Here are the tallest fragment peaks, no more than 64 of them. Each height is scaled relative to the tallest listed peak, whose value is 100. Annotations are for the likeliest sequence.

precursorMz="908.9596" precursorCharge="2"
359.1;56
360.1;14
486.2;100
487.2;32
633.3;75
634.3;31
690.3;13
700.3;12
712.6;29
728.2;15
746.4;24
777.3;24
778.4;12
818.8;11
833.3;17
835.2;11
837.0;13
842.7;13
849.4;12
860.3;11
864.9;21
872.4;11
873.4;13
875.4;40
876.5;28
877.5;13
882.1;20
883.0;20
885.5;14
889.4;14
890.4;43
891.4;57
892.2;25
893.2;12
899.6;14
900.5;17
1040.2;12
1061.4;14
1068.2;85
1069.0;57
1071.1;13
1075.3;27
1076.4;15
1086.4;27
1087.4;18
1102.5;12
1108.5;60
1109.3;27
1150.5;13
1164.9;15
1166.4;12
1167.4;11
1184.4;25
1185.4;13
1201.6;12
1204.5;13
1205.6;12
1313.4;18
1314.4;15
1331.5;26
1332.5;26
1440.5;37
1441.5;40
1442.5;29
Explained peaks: 486.2 (y4); 633.3 (y5 +F); 746.4 (y6 +L); 875.4 (y7 +E); 1204.5 (y10 +ESI); 1332.5 (y11 +Q); 1184.4 (b10); 1331.5 (b11 +F); 1166.4 (b10-H2O); 1313.4 (b11-H2O); 487.2 (y4 iso1); 634.3 (y5 iso1); 876.5 (y7 iso1); 1185.4 (b10 iso1); 1205.6 (y10 iso1); 1314.4 (b11-H2O iso1)
Peptide call: YYSAQESIELFPTLR, 99%
Chemical formula: C84H125N19O26
Theoretical neutral mass: 1815.9043 Da
Bond coverage: 6 of 14

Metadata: The proteins had been digested by trypsin. Acquired with CID fragmentation. Expect fragment mass errors of up to 0.5 m/z.